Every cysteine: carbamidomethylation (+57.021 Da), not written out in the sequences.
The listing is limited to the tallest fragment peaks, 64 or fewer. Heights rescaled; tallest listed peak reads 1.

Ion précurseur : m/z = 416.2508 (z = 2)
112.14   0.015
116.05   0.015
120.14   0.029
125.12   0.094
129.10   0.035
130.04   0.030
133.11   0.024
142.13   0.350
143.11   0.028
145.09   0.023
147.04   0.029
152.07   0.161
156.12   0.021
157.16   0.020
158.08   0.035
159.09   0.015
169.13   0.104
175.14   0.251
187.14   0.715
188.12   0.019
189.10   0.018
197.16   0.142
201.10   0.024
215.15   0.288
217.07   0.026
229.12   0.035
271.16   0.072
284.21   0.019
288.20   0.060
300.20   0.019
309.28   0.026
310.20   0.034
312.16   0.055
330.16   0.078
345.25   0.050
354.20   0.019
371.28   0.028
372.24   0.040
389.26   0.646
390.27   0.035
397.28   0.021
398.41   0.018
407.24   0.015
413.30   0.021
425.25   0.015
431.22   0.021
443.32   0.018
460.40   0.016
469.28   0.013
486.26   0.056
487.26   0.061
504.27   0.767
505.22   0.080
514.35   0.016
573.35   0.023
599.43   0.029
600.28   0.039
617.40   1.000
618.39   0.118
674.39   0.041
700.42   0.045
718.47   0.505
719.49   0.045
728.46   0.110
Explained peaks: 175.14 -> y1 +R, 288.20 -> y2 +I, 389.26 -> y3 +T, 504.27 -> y4 +D, 617.40 -> y5 +I, 718.47 -> y6 +T, 215.15 -> b2 +LT, 158.08 -> y1-NH3, 271.16 -> y2-NH3, 371.28 -> y3-H2O, 372.24 -> y3-NH3, 486.26 -> y4-H2O, 487.26 -> y4-NH3, 599.43 -> y5-H2O, 700.42 -> y6-H2O, 197.16 -> b2-H2O, 310.20 -> b3-H2O, 187.14 -> a2, 390.27 -> y3 13C, 505.22 -> y4 13C, 618.39 -> y5 13C, 719.49 -> y6 13C
Likeliest peptide: LTIDTIR, very strong
Formula: C36H66N10O12
Order taken from the database: none

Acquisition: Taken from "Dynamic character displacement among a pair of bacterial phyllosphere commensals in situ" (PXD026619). Species in the dataset: Rhizobium sp. Leaf68 and Sphingomonas sp. Leaf257. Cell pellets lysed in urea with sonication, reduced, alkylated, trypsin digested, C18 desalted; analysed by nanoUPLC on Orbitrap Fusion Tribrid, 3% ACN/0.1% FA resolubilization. Proteins were subjected to digestion with trypsin. Run on Orbitrap Fusion, fragmented with HCD. Expect fragment mass errors of up to 0.5 m/z.